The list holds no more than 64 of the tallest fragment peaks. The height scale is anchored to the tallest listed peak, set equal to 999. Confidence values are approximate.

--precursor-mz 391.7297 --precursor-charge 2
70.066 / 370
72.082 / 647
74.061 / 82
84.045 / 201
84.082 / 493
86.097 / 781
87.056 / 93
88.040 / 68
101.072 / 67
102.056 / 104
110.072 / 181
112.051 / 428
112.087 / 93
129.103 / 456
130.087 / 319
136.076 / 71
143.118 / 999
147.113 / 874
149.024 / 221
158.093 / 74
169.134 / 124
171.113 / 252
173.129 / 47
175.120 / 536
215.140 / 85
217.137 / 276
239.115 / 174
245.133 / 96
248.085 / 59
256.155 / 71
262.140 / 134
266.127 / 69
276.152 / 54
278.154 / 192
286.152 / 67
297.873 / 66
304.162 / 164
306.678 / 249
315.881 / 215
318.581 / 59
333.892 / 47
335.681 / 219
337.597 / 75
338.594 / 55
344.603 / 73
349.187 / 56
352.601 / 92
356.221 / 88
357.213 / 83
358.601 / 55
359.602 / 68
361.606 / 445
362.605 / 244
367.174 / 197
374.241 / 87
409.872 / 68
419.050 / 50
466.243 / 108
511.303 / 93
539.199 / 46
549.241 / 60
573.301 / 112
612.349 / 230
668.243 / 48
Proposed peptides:
- AVTHQVK, probability 85%
- another sequence or form, probability 15%
Bond coverage: 4 of 6
Protein match: Zinc finger CCCH domain-containing protein 15 (ZC3H15, Q8WU90)
Protein positions: 45-51
Taxon: Homo sapiens
Observed mass: 781.445 Da
Interpreted peaks: 72.082 [Imm-V]; 74.061 [Imm-T]; 84.045 [Imm-Q-NH3]; 84.082 [Imm-K-NH3]; 101.072 [Imm-Q]; 110.072 [Imm-H]; 129.103 [y1-H2O]; 130.087 [y1-NH3]; 143.118 [a2]; 147.113 [y1]; 171.113 [b2]; 256.155 [y4++]; 306.678 [y5++]; 357.213 [y3-NH3]; 367.174 [THQ internal]; 374.241 [y3]; 466.243 [VTHQ internal]; 511.303 [y4]; 612.349 [y5]

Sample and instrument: The sample comes from Homo sapiens. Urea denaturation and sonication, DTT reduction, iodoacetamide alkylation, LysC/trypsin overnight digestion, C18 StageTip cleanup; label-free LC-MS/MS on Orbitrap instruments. Sample conditions: treatment: vehicle (DMSO); time: 7 h; method: label-free. The protease used was trypsin. The method of fragmentation was HCD.